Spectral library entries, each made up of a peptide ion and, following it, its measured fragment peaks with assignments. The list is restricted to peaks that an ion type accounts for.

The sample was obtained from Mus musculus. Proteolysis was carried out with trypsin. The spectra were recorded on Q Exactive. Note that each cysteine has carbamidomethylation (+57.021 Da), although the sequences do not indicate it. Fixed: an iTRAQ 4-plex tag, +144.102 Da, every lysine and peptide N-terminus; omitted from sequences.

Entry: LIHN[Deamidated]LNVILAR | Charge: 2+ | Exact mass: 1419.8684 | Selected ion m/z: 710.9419
        mass    rel. int.   assignment
--------------------------------------
      110.07        0.515        imm H
      145.11        0.883    whole tag
      158.09        0.137       y1-NH3
      175.12        0.543           y1
      230.20        0.324           a1
      258.19        1.000           b1
      371.28        0.263           b2
      425.75        0.115         b6++
      480.34        0.134           a3
      623.37        0.142           b4
      798.52        0.865           y7
      913.55        0.867           y8
     1050.60        0.535           y9
     1163.69        0.186          y10
Certainty: confident

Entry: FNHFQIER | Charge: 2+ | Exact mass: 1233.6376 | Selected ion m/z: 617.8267
        mass    rel. int.   assignment
--------------------------------------
      110.07        0.452        imm H
      145.11        0.365    whole tag
      158.09        0.126       y1-NH3
      175.12        1.000           y1
      252.11        0.134      int(NH)
      276.13        0.151      int(FQ)
      292.18        0.158           b1
      399.18        0.255     int(NHF)
      406.22        0.202           b2
      409.71        0.253         b5++
      515.29        0.334           a3
      543.28        0.323           b3
      545.30        0.230           y4
      609.31        0.278      p-NH3++
      690.35        0.184           b4
      692.37        0.636           y5
      818.41        0.202           b5
      829.43        0.545           y6
      926.45        0.175       y7-NH3
      943.47        0.788           y7
Certainty: confident

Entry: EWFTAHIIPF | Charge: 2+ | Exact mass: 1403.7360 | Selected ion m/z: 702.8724
        mass    rel. int.   assignment
--------------------------------------
      110.07        1.000        imm H
      120.08        0.187        imm F
      145.11        0.118    whole tag
      159.09        0.113        imm W
      183.15        0.054   int(IP-CO)
      211.14        0.054      int(IP)
      246.16        0.057           a1
      263.14        0.943           y2
      274.15        0.129           b1
      458.73        0.562         b6++
      460.23        0.142           b2
      579.30        0.105           a3
      607.30        0.264           b3
      690.34        0.470       b4-H2O
      708.35        0.302           b4
      751.39        0.061           a5
      761.37        0.792       b5-H2O
      779.39        0.987           b5
      888.45        0.252           a6
      916.44        0.296           b6
     1029.53        0.053           b7
Certainty: confident

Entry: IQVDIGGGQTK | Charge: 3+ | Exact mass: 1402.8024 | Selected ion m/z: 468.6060
        mass    rel. int.   assignment
--------------------------------------
      145.11        0.213    whole tag
      186.09        0.058      int(GQ)
      230.20        0.060           a1
      251.66        0.069     y3-H2O++
      258.19        0.141           b1
      291.21        0.574           y1
      374.25        0.050       y2-H2O
      386.25        0.323           b2
      392.26        0.471           y2
      485.32        0.190           b3
      503.30        0.168       y3-NH3
      577.34        0.054           y4
      600.35        1.000           b4
      616.35        0.068       y5-H2O
      634.36        0.083           y5
      673.38        0.045       y6-H2O
      691.39        0.137           y6
Certainty: confident

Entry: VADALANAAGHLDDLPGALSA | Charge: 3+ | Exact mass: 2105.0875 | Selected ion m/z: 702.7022
        mass    rel. int.   assignment
--------------------------------------
      110.07        0.254        imm H
      145.11        0.283    whole tag
      155.08        0.217      int(PG)
      177.09        0.302           y2
      201.12        0.146      int(LS)
      226.12        0.212     int(PGA)
      430.24        0.351           b3
      501.28        0.289           b4
      568.30        0.235        b11++
      614.36        0.209           b5
      624.84        0.097        b12++
      682.36        0.190        b13++
      685.40        0.159           b6
      739.87        1.000        b14++
      782.42        0.148       b7-NH3
      796.41        0.223        b15++
      799.44        0.111           b7
      870.48        0.145           b8
      998.54        0.133          b10
Certainty: confident